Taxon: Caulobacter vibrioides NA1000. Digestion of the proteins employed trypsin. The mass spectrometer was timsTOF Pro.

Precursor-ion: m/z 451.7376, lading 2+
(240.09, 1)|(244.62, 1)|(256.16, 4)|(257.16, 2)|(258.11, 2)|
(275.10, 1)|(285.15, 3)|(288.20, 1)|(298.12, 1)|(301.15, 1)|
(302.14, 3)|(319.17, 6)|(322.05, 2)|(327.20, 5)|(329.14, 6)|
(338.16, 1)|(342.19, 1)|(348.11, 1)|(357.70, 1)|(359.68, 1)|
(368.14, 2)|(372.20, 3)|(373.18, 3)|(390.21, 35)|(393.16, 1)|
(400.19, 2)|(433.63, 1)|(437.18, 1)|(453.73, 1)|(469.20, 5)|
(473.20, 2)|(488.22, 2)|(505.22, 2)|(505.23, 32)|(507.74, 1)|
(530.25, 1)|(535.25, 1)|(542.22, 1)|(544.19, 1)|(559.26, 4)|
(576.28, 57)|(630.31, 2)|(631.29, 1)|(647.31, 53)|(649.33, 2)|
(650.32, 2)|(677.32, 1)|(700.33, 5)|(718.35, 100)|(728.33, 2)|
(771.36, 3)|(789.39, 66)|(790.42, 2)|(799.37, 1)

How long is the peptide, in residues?
It has 10 residues.

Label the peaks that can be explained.
319.17 y3+ | 390.21 y4+ | 505.23 y5+ | 576.28 y6+ | 647.31 y7+ | 718.35 y8+ | 359.68 y8++ | 789.39 y9+ | 256.16 b3+ | 327.20 b4+ | 302.14 y3-NH3+ | 372.20 y4-H2O+ | 373.18 y4-NH3+ | 488.22 y5-NH3+ | 700.33 y8-H2O+ | 771.36 y9-H2O+ | 258.11 int. AAD | 285.15 int. AAAA | 329.14 int. AAAD

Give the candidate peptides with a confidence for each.
1. IAAAADASGR [secure]